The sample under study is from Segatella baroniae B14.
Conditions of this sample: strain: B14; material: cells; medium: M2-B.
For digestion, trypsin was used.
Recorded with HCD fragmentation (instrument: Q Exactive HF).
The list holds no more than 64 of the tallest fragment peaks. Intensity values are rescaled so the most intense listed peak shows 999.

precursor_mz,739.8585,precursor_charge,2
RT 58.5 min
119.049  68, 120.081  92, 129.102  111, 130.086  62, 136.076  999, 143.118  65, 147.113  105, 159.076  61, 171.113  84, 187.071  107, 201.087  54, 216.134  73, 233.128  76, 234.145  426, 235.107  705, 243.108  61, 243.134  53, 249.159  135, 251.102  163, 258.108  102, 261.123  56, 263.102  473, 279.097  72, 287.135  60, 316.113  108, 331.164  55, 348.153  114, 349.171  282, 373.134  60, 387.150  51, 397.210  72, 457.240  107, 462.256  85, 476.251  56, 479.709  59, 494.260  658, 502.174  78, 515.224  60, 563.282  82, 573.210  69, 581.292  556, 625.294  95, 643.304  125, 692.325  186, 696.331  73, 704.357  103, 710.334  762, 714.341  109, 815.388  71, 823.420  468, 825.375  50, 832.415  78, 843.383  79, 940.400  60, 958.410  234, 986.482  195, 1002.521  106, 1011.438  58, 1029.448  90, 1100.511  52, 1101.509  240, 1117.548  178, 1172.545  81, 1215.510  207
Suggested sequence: DFVDGLQNQIN[Deamidated]SK (confidence 99%)
Modifications: deamidation on N11; Formula: C63H99N17O24; Error: -1.6 ppm; Share of listed intensity explained: 29%; Bond coverage: 9 of 12; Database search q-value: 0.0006; Protein match: Putative lipoprotein (PBR_1964, D8DWD4); Order taken from the database: D1-F2, G5-L6, N8-Q9
Peak assignments: 147.11 is y1 | 234.15 is y2 | 349.17 is y3 | 462.26 is y4 | 704.36 is y6 | 832.42 is y7 | 1002.52 is y9 | 1117.55 is y10 | 263.10 is b2 | 129.10 is y1-18 | 130.09 is y1-17 | 216.13 is y2-18 | 331.16 is y3-18 | 815.39 is y7-17 | 1100.51 is y10-17 | 235.11 is a2 | 120.08 is immonium F